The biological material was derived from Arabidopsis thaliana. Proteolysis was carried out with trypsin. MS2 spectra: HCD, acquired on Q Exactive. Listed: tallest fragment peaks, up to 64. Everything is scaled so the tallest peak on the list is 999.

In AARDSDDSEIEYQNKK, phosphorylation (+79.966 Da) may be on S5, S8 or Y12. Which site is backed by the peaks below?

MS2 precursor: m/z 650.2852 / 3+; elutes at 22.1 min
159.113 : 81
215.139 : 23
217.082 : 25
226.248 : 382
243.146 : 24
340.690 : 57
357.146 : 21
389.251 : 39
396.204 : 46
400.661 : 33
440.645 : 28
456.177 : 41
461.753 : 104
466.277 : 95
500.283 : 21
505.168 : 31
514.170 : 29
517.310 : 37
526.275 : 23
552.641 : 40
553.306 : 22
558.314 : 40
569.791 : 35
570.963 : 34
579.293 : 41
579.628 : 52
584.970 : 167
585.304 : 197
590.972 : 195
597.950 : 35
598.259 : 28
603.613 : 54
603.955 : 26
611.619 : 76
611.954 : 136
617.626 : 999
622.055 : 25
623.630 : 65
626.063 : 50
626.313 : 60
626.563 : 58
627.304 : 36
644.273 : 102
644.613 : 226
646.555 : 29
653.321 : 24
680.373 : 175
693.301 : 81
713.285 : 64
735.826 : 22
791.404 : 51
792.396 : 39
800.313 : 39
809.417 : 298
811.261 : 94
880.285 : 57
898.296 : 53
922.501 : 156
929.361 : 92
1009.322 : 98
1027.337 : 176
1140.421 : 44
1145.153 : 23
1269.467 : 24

S5 fits y9^2 at 569.791, y10^2 at 627.304 and b7 at 811.261; the alternative, S8, fails to. The modification must be on S5, not on Y12, to fit y5 at 680.373, y6 at 809.417 and b9 at 1027.337. The modification is placed on S5, which gives AARDS(ph)DDSEIEYQNKK.

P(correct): 99%
Assigned peaks: y3 at 389.251; y4 at 517.310; y5 at 680.373; y5^2 at 340.690; y6 at 809.417; y7 at 922.501; y7^2 at 461.753; y8^2 at 526.275; y9^2 at 569.791; y10^2 at 627.304; b7 at 811.261; b8 at 898.296; b9 at 1027.337; b9^2 at 514.170; b10 at 1140.421; b11 at 1269.467; y4-17 at 500.283; y6-18 at 791.404; y6-17 at 792.396; b6-98 at 598.259; b7-98 at 713.285; b7-98^2 at 357.146; b8-98 at 800.313; b8-18 at 880.285; b8-98^2 at 400.661; b8-18^2 at 440.645; b9-98 at 929.361; b9-18 at 1009.322; b9-18^2 at 505.168; p-98^3 at 617.626; p-18^3 at 644.273; int(SE) at 217.082; int(NK) at 243.146; p-18^3 iso1 at 644.613